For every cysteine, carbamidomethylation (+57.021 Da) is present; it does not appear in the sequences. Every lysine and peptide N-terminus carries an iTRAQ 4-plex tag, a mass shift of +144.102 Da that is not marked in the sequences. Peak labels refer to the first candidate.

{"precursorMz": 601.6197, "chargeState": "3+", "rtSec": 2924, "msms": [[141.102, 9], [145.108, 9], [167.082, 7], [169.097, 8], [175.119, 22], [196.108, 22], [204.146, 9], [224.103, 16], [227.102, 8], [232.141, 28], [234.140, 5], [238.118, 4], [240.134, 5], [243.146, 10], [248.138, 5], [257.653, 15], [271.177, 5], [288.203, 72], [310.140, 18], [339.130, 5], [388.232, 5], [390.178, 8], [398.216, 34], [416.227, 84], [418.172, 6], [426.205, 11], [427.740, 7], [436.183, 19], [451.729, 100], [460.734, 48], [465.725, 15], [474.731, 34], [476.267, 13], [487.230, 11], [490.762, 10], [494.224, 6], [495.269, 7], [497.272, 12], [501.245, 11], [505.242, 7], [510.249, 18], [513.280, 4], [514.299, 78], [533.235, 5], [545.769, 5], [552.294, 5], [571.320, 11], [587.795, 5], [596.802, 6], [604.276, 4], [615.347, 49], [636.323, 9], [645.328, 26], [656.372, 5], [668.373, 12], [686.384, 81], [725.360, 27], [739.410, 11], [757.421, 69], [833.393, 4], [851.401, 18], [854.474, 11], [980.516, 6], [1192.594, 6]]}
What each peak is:
ion	m/z
y1	175.119
y2	288.203
y4	514.299
y4²⁺	257.653
y5	615.347
y6	686.384
y7	757.421
y8	854.474
y8²⁺	427.740
b1	232.141
b3	416.227
b4	513.280
b6	725.360
y2-NH3	271.177
y4-NH3	497.272
y6-H2O	668.373
y7-H2O	739.410
y10-H3PO4	980.516
y10-H3PO4²⁺	490.762
y12-H3PO4	1192.594
y12-H3PO4²⁺	596.802
y13-H3PO4²⁺	645.328
b3-H2O	398.216
b4-H2O	495.269
b8-H3PO4	851.401
a1	204.146
a3	388.232
internal PA-CO	141.102
internal PA	169.097
internal PE	227.102
internal PAA	240.134
internal PPD	310.140
internal PSPPD	494.224
cleaved tag	145.108
Candidate: SPSPPDGS[Phospho]PAATPEIR (99%)
Modified residues: phosphorylation on S8
Theoretical neutral mass: 1801.8369 Da
Explained intensity: 64%
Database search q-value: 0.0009
Protein: Myc box-dependent-interacting protein 1 (BIN1, O00499)
Organism: Homo sapiens
Precursor neutral mass: 1801.837 Da

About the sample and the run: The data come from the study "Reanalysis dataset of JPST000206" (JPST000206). This one is from Homo sapiens. Quantitative phosphoproteomics comparing a metastatic clone of the colorectal cancer cell line HCT116 with its non-metastatic parent clone. The proteins underwent trypsin digestion. Spectra from LTQ Orbitrap Velos.